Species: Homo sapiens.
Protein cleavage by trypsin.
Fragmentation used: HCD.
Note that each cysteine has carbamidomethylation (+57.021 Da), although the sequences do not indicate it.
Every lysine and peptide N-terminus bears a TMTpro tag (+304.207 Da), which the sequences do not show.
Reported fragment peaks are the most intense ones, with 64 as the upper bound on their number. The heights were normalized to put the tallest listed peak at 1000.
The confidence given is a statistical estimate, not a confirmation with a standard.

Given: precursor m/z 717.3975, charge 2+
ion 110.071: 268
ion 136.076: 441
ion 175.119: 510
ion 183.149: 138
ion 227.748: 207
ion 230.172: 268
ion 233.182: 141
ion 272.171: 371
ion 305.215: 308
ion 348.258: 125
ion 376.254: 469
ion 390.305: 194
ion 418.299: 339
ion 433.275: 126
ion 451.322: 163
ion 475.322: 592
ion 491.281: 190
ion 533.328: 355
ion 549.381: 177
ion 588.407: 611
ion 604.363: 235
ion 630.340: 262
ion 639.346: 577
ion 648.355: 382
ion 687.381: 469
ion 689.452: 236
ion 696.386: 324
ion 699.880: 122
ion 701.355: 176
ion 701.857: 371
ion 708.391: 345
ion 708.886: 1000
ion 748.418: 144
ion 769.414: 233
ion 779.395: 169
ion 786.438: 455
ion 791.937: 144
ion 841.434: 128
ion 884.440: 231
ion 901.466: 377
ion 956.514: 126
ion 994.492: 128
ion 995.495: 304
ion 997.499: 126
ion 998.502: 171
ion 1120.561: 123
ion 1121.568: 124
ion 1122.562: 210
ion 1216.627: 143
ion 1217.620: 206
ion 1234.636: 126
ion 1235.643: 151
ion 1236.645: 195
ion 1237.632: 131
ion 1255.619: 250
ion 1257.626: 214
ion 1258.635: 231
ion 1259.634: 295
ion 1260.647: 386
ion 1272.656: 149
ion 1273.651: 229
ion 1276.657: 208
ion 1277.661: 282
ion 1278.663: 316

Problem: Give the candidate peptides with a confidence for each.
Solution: {"LDDMINRPR": 0.98}

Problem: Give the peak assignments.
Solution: {"y1": 175.119, "y2": 272.171, "y6": 786.438, "y7": 901.466, "b1": 418.299, "b2": 533.328, "b3": 648.355, "b4": 779.395, "b8 2+": 630.340, "y6-NH3": 769.414, "y7-NH3": 884.440, "a1": 390.305, "parent-H2O 2+": 708.391, "parent-NH3 2+": 708.886, "whole tag": 305.215}

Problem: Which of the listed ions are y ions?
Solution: y1, y2, y6 and y7.

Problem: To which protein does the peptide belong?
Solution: Ubiquitin carboxyl-terminal hydrolase 9X (USP9X, Q93008), residues 75 to 83 (shared; other genes: 1).

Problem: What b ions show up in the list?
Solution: b1, b2, b3, b4 and b8.